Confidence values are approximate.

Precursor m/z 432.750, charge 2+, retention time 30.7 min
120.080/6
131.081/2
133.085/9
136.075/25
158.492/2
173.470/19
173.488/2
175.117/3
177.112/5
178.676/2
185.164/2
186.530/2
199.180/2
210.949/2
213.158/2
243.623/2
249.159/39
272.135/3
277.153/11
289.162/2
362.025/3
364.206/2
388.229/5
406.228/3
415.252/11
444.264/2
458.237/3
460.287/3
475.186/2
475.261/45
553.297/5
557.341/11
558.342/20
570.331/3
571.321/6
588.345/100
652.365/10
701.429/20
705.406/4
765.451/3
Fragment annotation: 136.075 = Imm-Y | 175.117 = y1+ | 249.159 = a2+ | 272.135 = y2-NH3+ | 277.153 = b2+ | 289.162 = y2+ | 388.229 = y3+ | 458.237 = y4-NH3+ | 475.261 = y4+ | 570.331 = y5-H2O+ | 571.321 = y5-NH3+ | 588.345 = y5+ | 701.429 = y6+
Peptide call: YLISVNR, 99%
Formula: C39H65N11O11
Theoretical neutral mass: 863.4865 Da
Bonds covered: 6 of 6
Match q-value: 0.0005
From protein: Hexose transporter Ght2 (ght2, B6JUT2)
Precursor neutral mass: 863.485 Da

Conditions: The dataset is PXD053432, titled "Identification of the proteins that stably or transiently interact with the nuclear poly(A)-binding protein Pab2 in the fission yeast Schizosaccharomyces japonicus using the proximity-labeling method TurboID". Species sampled: Schizosaccharomyces japonicus. Sample conditions: material: vegetative cells; genotype: Pab2-TurboID fusion; treatment: bait: Pab2-TurboID proximity labeling; extract: streptavidin enrichment of biotinylated proteins. Digestion of the proteins employed trypsin. MS2 spectra: HCD, acquired on Orbitrap Fusion.